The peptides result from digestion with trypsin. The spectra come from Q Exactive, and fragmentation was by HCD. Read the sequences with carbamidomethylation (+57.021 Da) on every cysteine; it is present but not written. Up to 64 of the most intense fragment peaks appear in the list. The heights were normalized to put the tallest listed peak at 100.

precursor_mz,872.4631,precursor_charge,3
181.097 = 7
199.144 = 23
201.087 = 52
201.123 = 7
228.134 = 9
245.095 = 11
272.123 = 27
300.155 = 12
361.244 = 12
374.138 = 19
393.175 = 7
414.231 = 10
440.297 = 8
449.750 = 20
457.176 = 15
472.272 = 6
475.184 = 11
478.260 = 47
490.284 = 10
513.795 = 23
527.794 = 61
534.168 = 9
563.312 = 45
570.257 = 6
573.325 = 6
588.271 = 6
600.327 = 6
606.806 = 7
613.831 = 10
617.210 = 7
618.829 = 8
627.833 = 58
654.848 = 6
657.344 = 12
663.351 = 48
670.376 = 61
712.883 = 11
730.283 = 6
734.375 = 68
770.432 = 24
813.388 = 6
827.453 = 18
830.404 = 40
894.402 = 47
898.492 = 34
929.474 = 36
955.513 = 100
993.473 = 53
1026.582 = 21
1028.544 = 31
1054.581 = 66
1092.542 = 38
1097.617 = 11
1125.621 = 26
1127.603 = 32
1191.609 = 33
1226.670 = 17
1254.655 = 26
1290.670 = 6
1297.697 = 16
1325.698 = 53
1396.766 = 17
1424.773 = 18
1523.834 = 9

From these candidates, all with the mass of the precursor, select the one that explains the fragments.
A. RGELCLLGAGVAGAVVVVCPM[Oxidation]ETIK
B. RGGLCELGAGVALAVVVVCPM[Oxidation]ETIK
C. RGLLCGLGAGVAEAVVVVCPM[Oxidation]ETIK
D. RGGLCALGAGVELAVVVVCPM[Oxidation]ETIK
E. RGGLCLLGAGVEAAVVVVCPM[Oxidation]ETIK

RGLLCGLGAGVAEAVVVVCPM[Oxidation]ETIK, labeled C.

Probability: 99%
Annotated peaks: 955.513 = b10 | 734.375 = y6 | 1054.581 = b11 | 670.376 = y6-CH4SO | 527.794 = b11 2+ | 627.833 = b13 2+ | 1325.698 = b14 | 993.473 = y8 | 201.087 = internal AE | 663.351 = b14 2+ | 478.260 = b10 2+ | 894.402 = y7 | 563.312 = b12 2+ | 830.404 = y7-CH4SO | 1092.542 = y9 | 929.474 = y8-CH4SO | 898.492 = b9 | 1191.609 = y10 | 1028.544 = y9-CH4SO | 272.123 = internal AEA | 1254.655 = b13 | 1125.621 = b12 | 770.432 = b7 | 199.144 = internal VV | 1026.582 = a11 | 449.750 = b9 2+ | 374.138 = internal PM[Oxidation]E | 827.453 = b8 | 1424.773 = b15 | 1226.670 = a13 | 1396.766 = a15 | 1297.697 = a14 | 300.155 = internal VAE | 657.344 = b6 | 361.244 = y3 | 1097.617 = a12 | 475.184 = internal PM[Oxidation]ET | 245.095 = internal PM[Oxidation] | 712.883 = b15 2+ | 414.231 = b8 2+ | 490.284 = y4 | 534.168 = internal CPM[Oxidation]E | 228.134 = internal GLG | 1523.834 = b16 | 618.829 = b13-H2O 2+ | 440.297 = b4 | 1290.670 = y11 | 600.327 = b5 | 472.272 = y4-H2O | 588.271 = internal PM[Oxidation]ETI | 573.325 = y5-CH4SO